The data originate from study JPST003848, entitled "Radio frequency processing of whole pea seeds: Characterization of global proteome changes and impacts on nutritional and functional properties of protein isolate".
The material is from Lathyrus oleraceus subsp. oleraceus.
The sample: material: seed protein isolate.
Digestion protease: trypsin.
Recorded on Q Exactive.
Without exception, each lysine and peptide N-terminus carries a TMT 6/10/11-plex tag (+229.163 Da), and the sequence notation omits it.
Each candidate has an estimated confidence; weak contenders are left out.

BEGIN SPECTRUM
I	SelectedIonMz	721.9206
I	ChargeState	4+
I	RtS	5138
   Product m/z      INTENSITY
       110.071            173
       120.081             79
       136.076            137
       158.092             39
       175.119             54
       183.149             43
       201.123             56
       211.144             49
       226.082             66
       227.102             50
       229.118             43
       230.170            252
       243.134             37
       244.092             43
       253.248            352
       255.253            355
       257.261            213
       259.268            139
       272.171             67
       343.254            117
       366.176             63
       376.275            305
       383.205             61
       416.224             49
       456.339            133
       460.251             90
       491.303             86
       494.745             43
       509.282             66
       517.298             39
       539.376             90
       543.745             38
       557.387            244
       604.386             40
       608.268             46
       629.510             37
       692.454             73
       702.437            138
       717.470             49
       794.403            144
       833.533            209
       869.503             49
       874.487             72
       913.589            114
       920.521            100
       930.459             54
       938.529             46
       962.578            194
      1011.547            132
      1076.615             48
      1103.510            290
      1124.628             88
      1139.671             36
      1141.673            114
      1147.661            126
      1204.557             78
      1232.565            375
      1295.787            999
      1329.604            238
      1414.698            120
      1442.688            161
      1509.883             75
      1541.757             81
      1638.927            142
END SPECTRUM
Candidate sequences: {"LITYLENAVEVDPERPVLIDK": 0.99}
Share of listed intensity explained: 48% | Organism: Pisum sativum | Residues whose order the peaks leave open: Y4-L5, V11-D12, P13-R15, P16-V17
Fragment matches: 1295.787 is y9; 376.275 is y1; 230.170 is intact tag; 557.387 is b3; 833.533 is b5; 962.578 is b6; 1638.927 is y12; 702.437 is b4-H2O; 136.076 is immonium Y; 456.339 is b2; 1147.661 is b8; 343.254 is b1; 913.589 is y6; 539.376 is b3-H2O; 491.303 is y2; 1509.883 is y11; 226.082 is EN-H2O internal; 383.205 is PER internal; 201.123 is VE-CO internal; 227.102 is PE internal; 869.503 is y13²⁺; 717.470 is y4; 1076.615 is b7; 244.092 is EN internal; 229.118 is VE internal; 604.386 is y3; 243.134 is LE internal